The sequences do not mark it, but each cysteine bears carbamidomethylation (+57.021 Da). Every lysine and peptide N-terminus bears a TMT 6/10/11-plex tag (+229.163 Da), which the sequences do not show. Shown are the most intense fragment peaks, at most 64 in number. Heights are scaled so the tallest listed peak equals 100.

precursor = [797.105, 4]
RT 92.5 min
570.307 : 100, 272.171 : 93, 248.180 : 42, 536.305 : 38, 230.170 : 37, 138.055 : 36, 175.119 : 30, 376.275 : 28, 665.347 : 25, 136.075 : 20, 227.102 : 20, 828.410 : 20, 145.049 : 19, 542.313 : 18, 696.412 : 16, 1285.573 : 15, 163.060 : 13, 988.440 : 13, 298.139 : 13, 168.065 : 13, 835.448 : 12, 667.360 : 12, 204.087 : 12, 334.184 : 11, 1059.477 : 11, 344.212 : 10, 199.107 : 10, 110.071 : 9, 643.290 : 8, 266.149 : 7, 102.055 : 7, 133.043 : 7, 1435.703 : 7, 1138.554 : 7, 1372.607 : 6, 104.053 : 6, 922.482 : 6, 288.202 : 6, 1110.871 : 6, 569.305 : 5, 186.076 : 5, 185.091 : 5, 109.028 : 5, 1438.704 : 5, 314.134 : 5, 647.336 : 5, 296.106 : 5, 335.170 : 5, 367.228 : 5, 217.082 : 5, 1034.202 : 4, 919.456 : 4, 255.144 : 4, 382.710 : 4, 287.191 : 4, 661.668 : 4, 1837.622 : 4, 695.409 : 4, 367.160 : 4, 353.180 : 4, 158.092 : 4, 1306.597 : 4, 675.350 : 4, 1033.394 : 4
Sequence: GGPEPPASSEMDDNSLSPEACYECK - 99%
Modified residues: only the fixed ones
Elemental formula: C126[13C]8H207N31[15N]2O50S3
Explained intensity: 50%
Bonds covered: 15 of 24
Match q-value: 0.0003
Measured neutral mass: 3184.391 Da
What each peak is:
mz,ion
102.055,immonium E
104.053,immonium M
133.043,immonium C(cam)
136.075,immonium Y
230.170,intact tag
266.149,internal PPA
287.191,b1
298.139,internal PEA
314.134,internal SPE
344.212,b2
353.180,internal PPAS
376.275,y1
536.305,y2
542.313,a4
570.307,b4
643.290,y8++
647.336,y3-H2O
665.347,y3
667.360,b5
828.410,y4
835.448,b7
922.482,b8
988.440,y5
1059.477,y6
1138.554,b10
1285.573,y8
1372.607,y9

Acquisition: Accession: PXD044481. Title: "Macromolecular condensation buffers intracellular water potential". Sample origin: Mus musculus. Digest: trypsin. The peptide ions were fragmented by HCD; the mass spectrometer was Q Exactive.